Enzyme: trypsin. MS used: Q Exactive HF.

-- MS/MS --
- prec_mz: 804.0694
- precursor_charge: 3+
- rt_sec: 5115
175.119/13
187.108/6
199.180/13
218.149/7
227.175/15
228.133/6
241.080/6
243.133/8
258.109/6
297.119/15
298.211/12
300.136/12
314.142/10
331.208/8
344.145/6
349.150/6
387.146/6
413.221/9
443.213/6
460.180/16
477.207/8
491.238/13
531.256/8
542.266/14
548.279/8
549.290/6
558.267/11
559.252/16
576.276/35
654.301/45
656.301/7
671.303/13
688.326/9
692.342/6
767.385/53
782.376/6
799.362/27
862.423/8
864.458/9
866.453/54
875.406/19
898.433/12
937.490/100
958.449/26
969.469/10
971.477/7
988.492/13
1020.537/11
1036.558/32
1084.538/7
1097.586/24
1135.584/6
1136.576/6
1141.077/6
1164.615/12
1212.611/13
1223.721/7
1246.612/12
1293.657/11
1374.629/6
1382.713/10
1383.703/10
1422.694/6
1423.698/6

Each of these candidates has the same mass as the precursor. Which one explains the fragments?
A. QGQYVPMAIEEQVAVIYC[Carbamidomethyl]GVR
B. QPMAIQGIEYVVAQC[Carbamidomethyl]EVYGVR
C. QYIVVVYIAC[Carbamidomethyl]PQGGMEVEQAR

A

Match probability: 0.99
Annotated peaks: 175.119 (y1), 331.208 (y3), 491.238 (y4), 654.301 (y5), 767.385 (y6), 866.453 (y7), 937.490 (y8), 1036.558 (y9), 1164.615 (y10), 1293.657 (y11), 1422.694 (y12), 314.142 (b3), 477.207 (b4), 576.276 (b5), 875.406 (b8), 988.492 (b9), 1374.629 (b12), 297.119 (b3-NH3), 460.180 (b4-NH3), 558.267 (b5-H2O), 559.252 (b5-NH3), 656.301 (b6-NH3), 548.279 (a5), 228.133 (int QV), 243.133 (int IE), 258.109 (int EQ), 300.136 (int PMA), 349.150 (int GQY), 413.221 (int PMAI), 443.213 (int AIEE), 542.266 (int PMAIE), 671.303 (int PMAIEE), 1423.698 (y12 M+1)